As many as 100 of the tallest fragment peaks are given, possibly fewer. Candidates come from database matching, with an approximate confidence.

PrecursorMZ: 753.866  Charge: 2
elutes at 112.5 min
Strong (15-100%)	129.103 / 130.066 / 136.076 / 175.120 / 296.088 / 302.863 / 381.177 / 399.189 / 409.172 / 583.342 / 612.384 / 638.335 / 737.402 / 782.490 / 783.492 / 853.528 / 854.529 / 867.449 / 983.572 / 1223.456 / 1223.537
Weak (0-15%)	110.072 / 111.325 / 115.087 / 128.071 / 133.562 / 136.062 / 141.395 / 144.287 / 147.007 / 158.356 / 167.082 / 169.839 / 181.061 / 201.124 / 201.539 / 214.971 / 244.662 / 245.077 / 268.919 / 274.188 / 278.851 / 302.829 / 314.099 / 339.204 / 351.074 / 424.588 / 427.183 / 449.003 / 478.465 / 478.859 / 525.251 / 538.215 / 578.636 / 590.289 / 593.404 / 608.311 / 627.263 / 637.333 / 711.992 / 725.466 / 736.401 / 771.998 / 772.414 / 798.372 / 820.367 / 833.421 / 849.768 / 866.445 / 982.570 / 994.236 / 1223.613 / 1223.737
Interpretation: EDS(ph)LEAGLPLQVR - very strong
PTMs: phosphorylation on S3
Elemental formula: C61H104N17O25P
Theoretical neutral mass: 1505.7127 Da
Matched intensity: 25%
Bond coverage: 8 of 12
Protein: Chromogranin-A (CHGA, P10645)
Observed mass: 1505.717 Da
Fragment assignments: 175.120 y1, 245.077 b2, 274.188 y2, 314.099 b3-98, 339.204 internal PLQ, 427.183 b4-98, 612.384 y5, 627.263 b6-98, 725.466 y6, 782.490 y7, 853.528 y8, 982.570 y9

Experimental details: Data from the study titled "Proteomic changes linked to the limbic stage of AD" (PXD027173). The sample derives from Homo sapiens. Recorded for this sample: material: brain tissue, entorhinal cortex; clinical group: Alzheimer's disease (Braak stage III-IV); extract: Fe(III)-IMAC phosphopeptide enrichment. Peptides were produced with trypsin as the protease. Acquisition details: instrument Q Exactive HF, fragmentation HCD.